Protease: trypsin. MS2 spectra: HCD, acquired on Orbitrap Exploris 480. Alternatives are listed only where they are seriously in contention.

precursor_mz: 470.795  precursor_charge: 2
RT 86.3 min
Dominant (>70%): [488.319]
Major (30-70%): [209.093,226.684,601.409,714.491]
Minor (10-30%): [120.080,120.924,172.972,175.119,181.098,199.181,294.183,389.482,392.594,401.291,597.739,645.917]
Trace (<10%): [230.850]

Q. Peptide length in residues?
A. Length: 8 residues.

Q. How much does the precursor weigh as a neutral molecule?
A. Result 939.575 Da; calc: (m/z − 1.00728) × 2.

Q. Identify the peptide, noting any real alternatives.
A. EPLLSIIR
How sure: very strong, 99%

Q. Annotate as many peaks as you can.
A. 175.119 = y1, 209.093 = b2-H2O, 401.291 = y3, 488.319 = y4, 601.409 = y5, 714.491 = y6

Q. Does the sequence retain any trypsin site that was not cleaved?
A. None present.